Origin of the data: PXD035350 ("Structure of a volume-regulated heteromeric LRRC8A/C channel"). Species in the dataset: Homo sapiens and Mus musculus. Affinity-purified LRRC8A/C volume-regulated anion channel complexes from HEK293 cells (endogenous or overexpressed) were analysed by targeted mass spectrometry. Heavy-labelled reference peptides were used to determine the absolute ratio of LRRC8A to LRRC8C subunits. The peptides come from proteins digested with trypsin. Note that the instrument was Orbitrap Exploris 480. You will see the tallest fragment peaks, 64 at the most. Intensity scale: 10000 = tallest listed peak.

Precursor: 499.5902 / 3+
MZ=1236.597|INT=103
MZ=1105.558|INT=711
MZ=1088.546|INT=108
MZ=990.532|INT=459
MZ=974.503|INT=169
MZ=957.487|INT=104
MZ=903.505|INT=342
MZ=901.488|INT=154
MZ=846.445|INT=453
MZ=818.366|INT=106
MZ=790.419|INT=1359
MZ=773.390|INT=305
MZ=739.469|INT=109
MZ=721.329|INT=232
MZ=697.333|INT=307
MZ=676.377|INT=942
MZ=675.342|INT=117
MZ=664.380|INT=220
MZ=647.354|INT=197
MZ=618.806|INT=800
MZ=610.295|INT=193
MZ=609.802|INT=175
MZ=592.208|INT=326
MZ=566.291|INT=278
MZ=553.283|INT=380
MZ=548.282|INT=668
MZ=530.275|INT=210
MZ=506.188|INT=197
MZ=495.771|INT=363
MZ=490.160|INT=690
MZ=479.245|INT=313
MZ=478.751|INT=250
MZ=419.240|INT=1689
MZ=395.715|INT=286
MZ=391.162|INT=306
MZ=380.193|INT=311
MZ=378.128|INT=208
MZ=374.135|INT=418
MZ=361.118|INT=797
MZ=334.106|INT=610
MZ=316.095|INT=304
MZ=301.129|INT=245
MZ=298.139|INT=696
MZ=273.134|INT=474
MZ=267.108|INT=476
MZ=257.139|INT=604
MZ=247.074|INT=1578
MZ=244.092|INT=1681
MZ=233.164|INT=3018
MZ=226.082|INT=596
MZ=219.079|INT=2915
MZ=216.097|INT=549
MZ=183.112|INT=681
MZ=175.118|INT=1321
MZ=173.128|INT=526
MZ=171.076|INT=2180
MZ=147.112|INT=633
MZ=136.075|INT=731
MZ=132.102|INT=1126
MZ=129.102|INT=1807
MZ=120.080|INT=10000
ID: FIMDSLNKEPFR
Conf.: 99%
Mods: none | Calculated mass: 1495.7493 Da | Intensity explained: 60% | Bonds covered: 10 of 11 | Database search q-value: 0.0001 | Species: Homo sapiens | Measured neutral mass: 1495.749 Da
Ion assignments:
m/z 175.118: y1
m/z 419.240: y3
m/z 548.282: y4
m/z 676.377: y5
m/z 790.419: y6
m/z 395.715: y6^2+
m/z 903.505: y7
m/z 990.532: y8
m/z 495.771: y8^2+
m/z 1105.558: y9
m/z 553.283: y9^2+
m/z 1236.597: y10
m/z 618.806: y10^2+
m/z 675.342: y11^2+
m/z 530.275: y4-H2O
m/z 773.390: y6-NH3
m/z 1088.546: y9-NH3
m/z 609.802: y10-H2O^2+
m/z 610.295: y10-NH3^2+
m/z 233.164: a2
m/z 219.079: internal MD-CO
m/z 247.074: internal MD
m/z 316.095: internal MDS-H2O
m/z 334.106: internal MDS
m/z 120.080: immonium F